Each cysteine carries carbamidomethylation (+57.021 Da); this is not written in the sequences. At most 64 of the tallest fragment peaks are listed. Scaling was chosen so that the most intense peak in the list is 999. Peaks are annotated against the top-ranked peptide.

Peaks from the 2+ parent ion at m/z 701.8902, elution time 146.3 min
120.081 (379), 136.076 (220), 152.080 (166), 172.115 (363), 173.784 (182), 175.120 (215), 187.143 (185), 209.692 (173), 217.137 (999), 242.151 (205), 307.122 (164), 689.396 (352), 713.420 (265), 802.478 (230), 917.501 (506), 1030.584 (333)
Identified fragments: 175.12 y1 +R | 689.40 y6 | 802.48 y7 +L | 917.50 y8 +D | 1030.58 y9 +I | 217.14 a2 | 242.15 int IQ
Interpretation: MIQIDLSTLVNR (good, 90%)
Modified residues: none
Calculated monoisotopic mass: 1401.7650 Da
Intensity explained: 58%
Bonds covered: 5 of 11
Protein's organism: Proteus mirabilis
Precursor neutral mass: 1401.766 Da
Stretches of unproven order: M1-Q3, S7-N11

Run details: Species in the dataset: Candida albicans and Proteus mirabilis HI4320. Recorded for this sample: strain: HI4320; medium: KBM cell culture medium; treatment: none (unconditioned medium); time: 5 h. The proteins had been digested by trypsin. The mass spectrometer was Q Exactive HF.